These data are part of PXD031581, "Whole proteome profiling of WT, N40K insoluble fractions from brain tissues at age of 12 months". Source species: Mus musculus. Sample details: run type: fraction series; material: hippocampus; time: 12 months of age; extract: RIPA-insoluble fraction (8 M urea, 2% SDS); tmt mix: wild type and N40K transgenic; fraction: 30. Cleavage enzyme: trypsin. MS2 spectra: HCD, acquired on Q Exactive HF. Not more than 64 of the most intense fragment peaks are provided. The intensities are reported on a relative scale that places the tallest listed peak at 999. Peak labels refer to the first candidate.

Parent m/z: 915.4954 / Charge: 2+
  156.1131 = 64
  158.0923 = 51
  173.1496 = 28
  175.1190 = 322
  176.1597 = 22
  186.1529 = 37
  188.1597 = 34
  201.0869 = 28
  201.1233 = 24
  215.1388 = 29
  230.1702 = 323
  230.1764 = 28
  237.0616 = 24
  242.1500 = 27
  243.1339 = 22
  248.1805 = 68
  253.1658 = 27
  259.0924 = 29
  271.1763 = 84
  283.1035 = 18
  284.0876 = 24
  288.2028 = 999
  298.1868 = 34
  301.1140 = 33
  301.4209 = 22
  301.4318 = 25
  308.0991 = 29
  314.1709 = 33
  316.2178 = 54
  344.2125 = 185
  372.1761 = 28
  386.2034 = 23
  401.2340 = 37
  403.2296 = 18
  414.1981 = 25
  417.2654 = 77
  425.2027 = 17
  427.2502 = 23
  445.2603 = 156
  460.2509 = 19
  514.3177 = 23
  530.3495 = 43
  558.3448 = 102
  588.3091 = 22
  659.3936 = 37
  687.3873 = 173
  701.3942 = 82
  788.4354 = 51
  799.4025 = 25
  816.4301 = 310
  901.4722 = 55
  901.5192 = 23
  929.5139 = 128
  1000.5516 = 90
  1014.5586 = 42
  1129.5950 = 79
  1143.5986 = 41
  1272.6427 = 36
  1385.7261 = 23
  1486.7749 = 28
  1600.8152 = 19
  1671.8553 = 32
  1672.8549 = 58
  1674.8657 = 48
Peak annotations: 175.1190 y1, 288.2028 y2, 403.2296 y3, 460.2509 y4, 588.3091 y5, 701.3942 y6, 901.4722 y8, 1014.5586 y9, 1143.5986 y10, 1272.6427 y11, 1385.7261 y12, 1486.7749 y13, 344.2125 b1, 445.2603 b2, 558.3448 b3, 687.3873 b4, 816.4301 b5, 929.5139 b6, 1000.5516 b7, 1129.5950 b8, 158.0923 y1-NH3, 271.1763 y2-NH3, 386.2034 y3-NH3, 427.2502 b2-H2O, 799.4025 b5-NH3, 316.2178 a1, 417.2654 a2, 530.3495 a3, 659.3936 a4, 788.4354 a5, 901.5192 a6, 201.0869 internal AE, 215.1388 internal TL, 242.1500 internal LQ, 243.1339 internal LE, 259.0924 internal EE, 301.1140 internal QGD, 314.1709 internal EIA, 372.1761 internal LEE, 414.1981 internal LQGD, 230.1702 cleaved tag
Proposed sequence: (tmt)-NTLEEIAELQGDIR (99%)
Mods: a TMT 6/10/11-plex tag on the N-terminus
Formula: C75[13C]4H133N20[15N]O28
Share of listed intensity explained: 84%
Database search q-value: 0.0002
Species: Mus musculus
Residues the ladder does not order: none